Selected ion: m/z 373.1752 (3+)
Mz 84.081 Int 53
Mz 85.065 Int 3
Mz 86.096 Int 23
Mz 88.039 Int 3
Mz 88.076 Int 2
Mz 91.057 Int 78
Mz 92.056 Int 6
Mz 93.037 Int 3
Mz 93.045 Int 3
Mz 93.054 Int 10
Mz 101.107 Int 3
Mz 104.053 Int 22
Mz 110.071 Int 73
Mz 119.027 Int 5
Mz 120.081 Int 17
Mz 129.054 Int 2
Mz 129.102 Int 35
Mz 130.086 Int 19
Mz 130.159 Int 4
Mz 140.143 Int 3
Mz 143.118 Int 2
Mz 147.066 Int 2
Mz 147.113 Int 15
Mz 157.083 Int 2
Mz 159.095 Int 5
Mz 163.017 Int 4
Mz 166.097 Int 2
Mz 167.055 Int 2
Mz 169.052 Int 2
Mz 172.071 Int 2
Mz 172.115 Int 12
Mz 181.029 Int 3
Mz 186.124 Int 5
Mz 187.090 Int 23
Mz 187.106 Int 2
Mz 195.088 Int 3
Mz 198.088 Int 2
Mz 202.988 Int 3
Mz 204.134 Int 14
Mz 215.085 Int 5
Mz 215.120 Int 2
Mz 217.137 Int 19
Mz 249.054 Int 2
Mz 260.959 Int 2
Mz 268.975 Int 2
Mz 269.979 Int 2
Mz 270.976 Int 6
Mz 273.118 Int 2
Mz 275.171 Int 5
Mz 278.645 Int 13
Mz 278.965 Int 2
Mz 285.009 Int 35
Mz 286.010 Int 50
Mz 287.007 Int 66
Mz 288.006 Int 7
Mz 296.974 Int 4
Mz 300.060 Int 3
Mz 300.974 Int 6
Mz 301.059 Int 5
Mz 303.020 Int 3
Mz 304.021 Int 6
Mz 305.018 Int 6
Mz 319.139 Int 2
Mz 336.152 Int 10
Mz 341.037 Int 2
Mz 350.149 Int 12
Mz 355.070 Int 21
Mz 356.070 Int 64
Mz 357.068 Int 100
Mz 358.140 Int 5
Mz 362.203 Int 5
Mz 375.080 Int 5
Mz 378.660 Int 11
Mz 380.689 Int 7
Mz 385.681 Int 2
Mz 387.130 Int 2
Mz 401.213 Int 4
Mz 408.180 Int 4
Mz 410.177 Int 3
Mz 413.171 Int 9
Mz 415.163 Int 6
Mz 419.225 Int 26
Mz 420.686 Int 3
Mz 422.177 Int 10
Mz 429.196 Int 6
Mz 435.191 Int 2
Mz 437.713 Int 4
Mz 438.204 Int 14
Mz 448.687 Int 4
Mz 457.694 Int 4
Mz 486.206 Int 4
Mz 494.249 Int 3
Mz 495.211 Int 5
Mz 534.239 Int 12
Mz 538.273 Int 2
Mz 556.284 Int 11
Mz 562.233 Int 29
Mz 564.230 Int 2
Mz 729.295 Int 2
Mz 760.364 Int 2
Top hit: M[+15.9949]IN[-17.0265]GFHGSAGK (0.75)
Precursor neutral mass: 1116.504 Da
Fragment matches: {"K-NH3 immonium": 84.081, "L/I immonium": 86.096, "K immonium": 101.107, "M immonium": 104.053, "H immonium": 110.071, "F immonium": 120.081, "y(1)-H2O+": 129.102, "y(1)-NH3+": 130.086, "y(1)+": 147.113, "y(2)-H2O+": 186.124, "y(2)-NH3+": 187.106, "y(2)+": 204.134, "internal-GSAG": 273.118, "y(3)+": 275.171, "y(6)++": 278.645, "b(6)++": 350.149, "b(3)+": 358.140, "y(4)+": 362.203, "b(7)++": 378.660, "y(8)++": 380.689, "y(5)-H2O+": 401.213, "b(8)-H2O++": 413.171, "b(4)+": 415.163, "y(5)+": 419.225, "y(9)-NH3++": 420.686, "b(8)++": 422.177, "y(9)++": 429.196, "b(9)-H2O++": 448.687, "b(9)++": 457.694, "b(10)++": 486.206, "a(5)+": 534.239, "y(6)-H2O+": 538.273, "y(6)+": 556.284, "b(5)+": 562.233}

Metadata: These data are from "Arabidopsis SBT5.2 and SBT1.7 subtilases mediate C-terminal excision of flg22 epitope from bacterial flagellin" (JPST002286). The sample: organism: Arabidopsis thaliana; strain: Columbia; material: native 2D gel piece of submerged culture medium; genotype: wild type; medium: B5 liquid medium with 1% sucrose; extract: in-gel Lys-C/trypsin digest. Digest: trypsin. Peptides were fragmented with HCD and the spectra were recorded on Q Exactive.